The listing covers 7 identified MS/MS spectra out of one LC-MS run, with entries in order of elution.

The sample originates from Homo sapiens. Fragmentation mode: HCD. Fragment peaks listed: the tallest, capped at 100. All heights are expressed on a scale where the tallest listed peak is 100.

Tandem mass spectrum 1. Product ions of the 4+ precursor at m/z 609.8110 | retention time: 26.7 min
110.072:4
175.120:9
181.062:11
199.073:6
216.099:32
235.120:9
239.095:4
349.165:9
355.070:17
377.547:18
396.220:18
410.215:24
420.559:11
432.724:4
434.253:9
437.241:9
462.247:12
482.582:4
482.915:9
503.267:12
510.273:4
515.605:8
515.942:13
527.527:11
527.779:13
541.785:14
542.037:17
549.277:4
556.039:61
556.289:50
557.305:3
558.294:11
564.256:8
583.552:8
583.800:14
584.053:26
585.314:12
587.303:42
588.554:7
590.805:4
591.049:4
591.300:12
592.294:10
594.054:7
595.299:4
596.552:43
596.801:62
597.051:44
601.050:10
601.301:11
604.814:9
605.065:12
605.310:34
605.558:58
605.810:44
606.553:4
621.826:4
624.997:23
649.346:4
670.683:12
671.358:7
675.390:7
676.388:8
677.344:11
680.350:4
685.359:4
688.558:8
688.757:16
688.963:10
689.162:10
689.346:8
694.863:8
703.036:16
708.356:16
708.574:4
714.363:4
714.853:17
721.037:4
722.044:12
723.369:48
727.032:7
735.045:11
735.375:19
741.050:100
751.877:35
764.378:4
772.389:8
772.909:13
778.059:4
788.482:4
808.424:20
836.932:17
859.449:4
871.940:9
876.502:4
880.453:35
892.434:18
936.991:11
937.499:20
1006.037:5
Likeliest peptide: SQGGPHLSGAVGEEIRPSM(+15.99)NRKL
Confidence: 0.90
Calculated monoisotopic mass: 2435.2339 Da
Intensity explained: 54%
Assigned peaks: y9+++ = 377.547, y10+++ = 420.559, y11++ = 694.863, y12++ = 723.369, y12+++ = 482.582, y13++ = 772.909, y13+++ = 515.605, y14++ = 808.424, y17++ = 936.991, y17+++ = 624.997, y18+++ = 670.683, y19+++ = 703.036, y20+++ = 722.044, y20++++ = 541.785, y21+++ = 741.050, y21++++ = 556.039, b2 = 216.099, b6 = 564.256, b7 = 677.344, b8 = 764.378, b10 = 892.434, b17++ = 836.932, b17+++ = 558.294, b18++ = 880.453, b18+++ = 587.303, y9-NH3++ = 557.305, y10-NH3++ = 621.826, y12-H2O++ = 714.363, y12-NH3++ = 714.853, b2-NH3 = 199.073, b18-NH3++ = 871.940, parent-H2O++++ = 605.310, parent-NH3++++ = 605.558, imm. H = 110.072, y13+++ isotope = 515.942, y20++++ isotope = 542.037, y21++++ isotope = 556.289, parent-NH3++++ isotope = 605.810, y17++ isotope = 937.499

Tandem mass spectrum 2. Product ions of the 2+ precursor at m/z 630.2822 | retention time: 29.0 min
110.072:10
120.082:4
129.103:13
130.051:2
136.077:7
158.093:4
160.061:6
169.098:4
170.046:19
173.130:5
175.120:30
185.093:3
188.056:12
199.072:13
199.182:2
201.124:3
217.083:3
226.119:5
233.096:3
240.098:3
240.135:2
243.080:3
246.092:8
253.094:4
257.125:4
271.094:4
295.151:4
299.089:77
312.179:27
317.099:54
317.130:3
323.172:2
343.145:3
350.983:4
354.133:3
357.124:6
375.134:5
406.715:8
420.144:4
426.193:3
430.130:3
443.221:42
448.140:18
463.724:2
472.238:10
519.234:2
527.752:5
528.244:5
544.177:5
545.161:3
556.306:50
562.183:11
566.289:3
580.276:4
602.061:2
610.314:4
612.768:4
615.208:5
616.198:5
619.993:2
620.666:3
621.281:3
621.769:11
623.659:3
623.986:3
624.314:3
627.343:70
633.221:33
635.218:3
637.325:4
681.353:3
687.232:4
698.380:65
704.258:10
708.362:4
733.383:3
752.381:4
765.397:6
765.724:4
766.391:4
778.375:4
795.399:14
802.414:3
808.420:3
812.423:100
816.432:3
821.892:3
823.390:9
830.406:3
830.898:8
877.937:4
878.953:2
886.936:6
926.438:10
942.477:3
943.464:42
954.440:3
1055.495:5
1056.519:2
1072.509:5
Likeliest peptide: (+43.01)-GSEMNAALMHR
Confidence: 0.90
Calculated monoisotopic mass: 1258.5547 Da
Intensity explained: 55%
Assigned peaks: y1 = 175.120, y2 = 312.179, y3 = 443.221, y4 = 556.306, y5 = 627.343, y6 = 698.380, y7 = 812.423, y7++ = 406.715, y8 = 943.464, y8++ = 472.238, y9 = 1072.509, y10++ = 580.276, y1-NH3 = 158.093, y2-NH3 = 295.151, y3-NH3 = 426.193, y5-NH3 = 610.314, y6-NH3 = 681.353, y7-NH3 = 795.399, y8-NH3 = 926.438, y8-NH3++ = 463.724, y9-H2O++ = 527.752, y9-NH3++ = 528.244, parent-H2O++ = 621.281, parent-NH3++ = 621.769, internal-SE-H2O = 199.072, internal-SE = 217.083, internal-MN = 246.092, internal-NAA = 257.125, internal-MNA = 317.130, internal-EMN-H2O = 357.124, internal-EMN = 375.134, imm. H = 110.072

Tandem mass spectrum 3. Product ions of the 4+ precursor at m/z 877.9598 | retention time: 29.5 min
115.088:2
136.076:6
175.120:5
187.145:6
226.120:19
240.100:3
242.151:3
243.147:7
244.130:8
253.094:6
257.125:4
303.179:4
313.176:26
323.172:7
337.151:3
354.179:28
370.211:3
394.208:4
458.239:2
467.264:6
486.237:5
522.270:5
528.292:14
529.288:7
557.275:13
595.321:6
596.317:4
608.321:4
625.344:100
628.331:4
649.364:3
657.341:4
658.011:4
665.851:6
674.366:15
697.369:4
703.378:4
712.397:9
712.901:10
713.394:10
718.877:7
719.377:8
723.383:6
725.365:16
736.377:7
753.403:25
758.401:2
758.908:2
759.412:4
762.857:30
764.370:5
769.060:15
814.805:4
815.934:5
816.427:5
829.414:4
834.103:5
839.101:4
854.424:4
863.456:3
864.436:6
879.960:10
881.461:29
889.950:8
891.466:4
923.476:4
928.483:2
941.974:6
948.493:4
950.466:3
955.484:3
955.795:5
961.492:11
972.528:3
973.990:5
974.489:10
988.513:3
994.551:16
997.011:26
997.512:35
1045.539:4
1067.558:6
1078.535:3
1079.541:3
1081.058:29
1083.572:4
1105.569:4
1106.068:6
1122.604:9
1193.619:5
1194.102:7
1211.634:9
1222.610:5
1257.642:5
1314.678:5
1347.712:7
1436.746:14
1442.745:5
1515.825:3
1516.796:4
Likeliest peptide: TLPLQQHQHQPQPPQYAPAPQQLQQPPQQR via the M+1 peak
Confidence: 0.90
Calculated monoisotopic mass: 3506.7920 Da
Intensity explained: 66%
Assigned peaks: y1 = 175.120, y2 = 303.179, y4 = 528.292, y5 = 625.344, y5++ = 313.176, y6 = 753.403, y7 = 881.461, y8 = 994.551, y9 = 1122.604, y11 = 1347.712, y11++ = 674.366, y13 = 1515.825, y13++ = 758.401, b9 = 1083.572, b10 = 1211.634, b12 = 1436.746, b12++ = 718.877, b14++ = 815.934, b15++ = 879.960, b16++ = 961.492, b17++ = 997.011, b18++ = 1045.539, b19++ = 1081.058, b21++ = 1193.619, b22++ = 1257.642, y5-NH3 = 608.321, y6-NH3 = 736.377, y7-NH3 = 864.436, y9-NH3 = 1105.569, y11-NH3++ = 665.851, a2 = 187.145, internal-QP = 226.120, internal-LQ = 242.151, internal-QQ = 257.125, internal-PQP = 323.172, internal-QPQ = 354.179, internal-LQQ = 370.211, internal-PAPQ = 394.208, internal-PLQQ = 467.264, internal-PPQY = 486.237, internal-PAPQQ = 522.270, internal-PPQYA = 557.275, internal-PQQLQ = 595.321, internal-PQQLQQ = 723.383, imm. Y = 136.076, b12++ isotope = 719.377, y13++ isotope = 758.908, b17++ isotope = 997.512

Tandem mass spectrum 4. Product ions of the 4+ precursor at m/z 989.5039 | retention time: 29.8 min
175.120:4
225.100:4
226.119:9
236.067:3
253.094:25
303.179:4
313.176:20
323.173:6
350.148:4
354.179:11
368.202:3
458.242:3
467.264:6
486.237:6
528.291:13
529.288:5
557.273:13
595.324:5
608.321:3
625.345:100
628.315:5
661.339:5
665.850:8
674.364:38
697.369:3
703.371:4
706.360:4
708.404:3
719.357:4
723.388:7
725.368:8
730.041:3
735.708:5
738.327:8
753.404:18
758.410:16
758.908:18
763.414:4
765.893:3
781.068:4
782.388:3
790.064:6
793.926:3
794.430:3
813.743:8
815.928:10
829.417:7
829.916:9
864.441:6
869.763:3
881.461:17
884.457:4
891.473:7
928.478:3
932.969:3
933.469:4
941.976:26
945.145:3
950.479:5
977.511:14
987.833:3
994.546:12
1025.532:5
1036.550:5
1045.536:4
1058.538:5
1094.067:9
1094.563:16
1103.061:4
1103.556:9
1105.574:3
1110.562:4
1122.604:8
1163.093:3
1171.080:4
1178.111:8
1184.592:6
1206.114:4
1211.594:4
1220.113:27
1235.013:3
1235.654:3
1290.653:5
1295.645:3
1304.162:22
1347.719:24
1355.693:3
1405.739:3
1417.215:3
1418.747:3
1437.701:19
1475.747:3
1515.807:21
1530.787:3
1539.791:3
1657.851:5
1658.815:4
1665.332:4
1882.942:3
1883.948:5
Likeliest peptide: DHPPTLPLQQHQHQPQPPQYAPAPQQLQQPPQQR via the M+1 peak
Confidence: 0.90
Calculated monoisotopic mass: 3952.9833 Da
Intensity explained: 74%
Assigned peaks: y1 = 175.120, y2 = 303.179, y4 = 528.291, y5 = 625.345, y5++ = 313.176, y6 = 753.404, y7 = 881.461, y8 = 994.546, y9 = 1122.604, y11 = 1347.719, y11++ = 674.364, y12 = 1418.747, y13 = 1515.807, y13++ = 758.410, y14++ = 793.926, y18++ = 1036.550, b2 = 253.094, b3 = 350.148, b6 = 661.339, b14++ = 829.417, b16 = 1882.942, b16++ = 941.976, b16+++ = 628.315, b19++ = 1103.061, b19+++ = 735.708, b20++ = 1184.592, b20+++ = 790.064, b21++ = 1220.113, b21+++ = 813.743, b23++ = 1304.162, b23+++ = 869.763, b29++ = 1665.332, b29+++ = 1110.562, y5-NH3 = 608.321, y7-NH3 = 864.441, y8-NH3 = 977.511, y9-NH3 = 1105.574, y11-NH3++ = 665.850, b16-H2O++ = 932.969, b16-NH3++ = 933.469, b21-NH3++ = 1211.594, b23-NH3++ = 1295.645, a2 = 225.100, internal-QP = 226.119, internal-PQP = 323.173, internal-QPQ = 354.179, internal-PLQQ = 467.264, internal-PPQY = 486.237, internal-PPQYA = 557.273, internal-PQQLQ = 595.324, y13++ isotope = 758.908, y14++ isotope = 794.430, b14++ isotope = 829.916, b19++ isotope = 1103.556, b16 isotope = 1883.948

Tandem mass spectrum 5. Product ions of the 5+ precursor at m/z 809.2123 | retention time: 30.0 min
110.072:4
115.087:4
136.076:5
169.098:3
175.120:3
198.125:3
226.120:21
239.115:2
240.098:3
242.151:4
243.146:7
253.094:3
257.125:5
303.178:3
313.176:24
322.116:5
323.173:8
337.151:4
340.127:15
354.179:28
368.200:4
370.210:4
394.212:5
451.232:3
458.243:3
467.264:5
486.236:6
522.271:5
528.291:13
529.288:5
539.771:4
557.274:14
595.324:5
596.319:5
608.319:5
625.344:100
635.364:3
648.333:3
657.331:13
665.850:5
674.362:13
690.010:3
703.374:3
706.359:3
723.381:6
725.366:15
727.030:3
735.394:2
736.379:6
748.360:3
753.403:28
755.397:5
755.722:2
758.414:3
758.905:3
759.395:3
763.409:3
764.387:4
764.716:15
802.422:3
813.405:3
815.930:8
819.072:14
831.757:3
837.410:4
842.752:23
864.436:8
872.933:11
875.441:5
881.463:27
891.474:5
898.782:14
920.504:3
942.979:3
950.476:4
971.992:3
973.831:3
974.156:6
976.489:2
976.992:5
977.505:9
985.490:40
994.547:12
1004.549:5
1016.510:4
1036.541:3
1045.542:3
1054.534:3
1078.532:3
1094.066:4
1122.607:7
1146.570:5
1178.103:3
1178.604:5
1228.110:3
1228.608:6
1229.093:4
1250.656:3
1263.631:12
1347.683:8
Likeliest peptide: SDHPPTLPLQQHQHQPQPPQYAPAPQQLQQPPQQR via the M+1 peak
Confidence: 0.90
Calculated monoisotopic mass: 4040.0154 Da
Intensity explained: 76%
Assigned peaks: y1 = 175.120, y2 = 303.178, y4 = 528.291, y5 = 625.344, y5++ = 313.176, y6 = 753.403, y7 = 881.463, y8 = 994.547, y9 = 1122.607, y10 = 1250.656, y11++ = 674.362, y13++ = 758.414, y18++ = 1036.541, b3 = 340.127, b7 = 748.360, b12+++ = 451.232, b15++ = 872.933, b17++ = 985.490, b17+++ = 657.331, b20++ = 1146.570, b20+++ = 764.716, b21++ = 1228.110, b21+++ = 819.072, b22++ = 1263.631, b22+++ = 842.752, b24+++ = 898.782, b27+++ = 1016.510, y5-NH3 = 608.319, y6-NH3 = 736.379, y7-NH3 = 864.436, y11-NH3++ = 665.850, b3-H2O = 322.116, b17-H2O++ = 976.489, parent+++ = 1347.683, internal-AP = 169.098, internal-QP-CO = 198.125, internal-QP = 226.120, internal-LQ = 242.151, internal-DH = 253.094, internal-QQ = 257.125, internal-PQP = 323.173, internal-QPQ = 354.179, internal-LQQ = 370.210, internal-PAPQ = 394.212, internal-PLQQ = 467.264, internal-PPQY = 486.236, internal-PAPQQ = 522.271, internal-PPQYA = 557.274, internal-PQQLQ = 595.324, internal-PQQLQQ = 723.381, imm. H = 110.072, imm. Y = 136.076, b17-H2O++ isotope = 976.992, b21++ isotope = 1228.608

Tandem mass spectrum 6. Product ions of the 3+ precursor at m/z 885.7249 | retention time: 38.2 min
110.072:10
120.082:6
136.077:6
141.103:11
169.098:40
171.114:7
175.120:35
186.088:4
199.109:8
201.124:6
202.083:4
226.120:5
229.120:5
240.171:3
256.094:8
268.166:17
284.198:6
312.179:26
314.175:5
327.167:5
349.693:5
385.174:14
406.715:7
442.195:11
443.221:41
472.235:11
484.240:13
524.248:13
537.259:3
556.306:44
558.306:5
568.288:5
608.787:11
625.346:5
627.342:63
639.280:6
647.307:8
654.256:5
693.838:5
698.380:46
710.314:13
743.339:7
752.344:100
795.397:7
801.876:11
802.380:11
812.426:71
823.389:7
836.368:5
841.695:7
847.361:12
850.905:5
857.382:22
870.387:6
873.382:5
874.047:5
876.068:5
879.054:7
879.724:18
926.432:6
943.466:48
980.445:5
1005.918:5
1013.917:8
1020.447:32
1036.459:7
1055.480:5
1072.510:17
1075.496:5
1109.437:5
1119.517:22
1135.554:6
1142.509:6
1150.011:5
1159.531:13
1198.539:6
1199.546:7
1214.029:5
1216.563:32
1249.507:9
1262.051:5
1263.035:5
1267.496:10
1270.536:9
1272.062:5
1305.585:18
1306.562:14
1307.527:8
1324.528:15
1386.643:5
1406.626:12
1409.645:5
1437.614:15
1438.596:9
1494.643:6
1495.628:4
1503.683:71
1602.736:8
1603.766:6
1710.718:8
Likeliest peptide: (+42.01)-GSLDINDGHC(+57.02)GTGLGSEMNAALMHR
Confidence: 0.90
Calculated monoisotopic mass: 2654.1636 Da
Intensity explained: 42%
Assigned peaks: y1 = 175.120, y2 = 312.179, y3 = 443.221, y4 = 556.306, y5 = 627.342, y5++ = 314.175, y6 = 698.380, y6++ = 349.693, y7 = 812.426, y7++ = 406.715, y8 = 943.466, y8++ = 472.235, y9 = 1072.510, y10 = 1159.531, y11 = 1216.563, y11++ = 608.787, y13++ = 693.838, y7-NH3 = 795.397, y8-NH3 = 926.432, y9-NH3 = 1055.480, y10-NH3 = 1142.509, y11-NH3 = 1199.546, b20-H2O++ = 1005.918, parent-H2O+++ = 879.724, internal-GL = 171.114, internal-NA = 186.088, internal-SL = 201.124, internal-LD = 229.120, imm. H = 110.072

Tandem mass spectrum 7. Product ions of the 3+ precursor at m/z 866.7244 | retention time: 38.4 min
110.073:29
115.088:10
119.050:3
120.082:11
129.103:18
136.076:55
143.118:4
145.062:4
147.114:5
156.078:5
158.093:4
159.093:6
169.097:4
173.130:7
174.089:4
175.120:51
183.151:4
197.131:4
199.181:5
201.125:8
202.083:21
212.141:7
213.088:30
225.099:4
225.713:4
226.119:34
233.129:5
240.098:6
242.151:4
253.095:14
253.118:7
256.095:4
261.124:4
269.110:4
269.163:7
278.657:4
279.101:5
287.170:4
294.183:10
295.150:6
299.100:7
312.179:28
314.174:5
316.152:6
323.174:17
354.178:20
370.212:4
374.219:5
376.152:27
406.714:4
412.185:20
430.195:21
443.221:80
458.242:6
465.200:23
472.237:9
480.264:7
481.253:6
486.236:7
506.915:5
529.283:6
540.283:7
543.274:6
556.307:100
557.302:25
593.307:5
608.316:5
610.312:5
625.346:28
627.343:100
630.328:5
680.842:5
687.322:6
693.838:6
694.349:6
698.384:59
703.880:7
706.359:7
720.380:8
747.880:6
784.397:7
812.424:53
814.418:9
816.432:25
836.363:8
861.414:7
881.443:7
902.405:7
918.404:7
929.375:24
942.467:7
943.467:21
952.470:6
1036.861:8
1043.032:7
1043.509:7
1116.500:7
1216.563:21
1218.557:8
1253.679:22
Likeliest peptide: (+42.01)-SLDINDGHC(+57.02)GTGLGSEMNAALMHR
Confidence: 0.90
Calculated monoisotopic mass: 2597.1421 Da
Intensity explained: 43%
Assigned peaks: y1 = 175.120, y2 = 312.179, y3 = 443.221, y4 = 556.307, y4++ = 278.657, y5 = 627.343, y5++ = 314.174, y6 = 698.384, y7 = 812.424, y7++ = 406.714, y8 = 943.467, y8++ = 472.237, y11 = 1216.563, y13++ = 693.838, y1-NH3 = 158.093, y2-NH3 = 295.150, y5-NH3 = 610.312, internal-GS = 145.062, internal-MH = 269.110, internal-NAAL = 370.212, imm. H = 110.073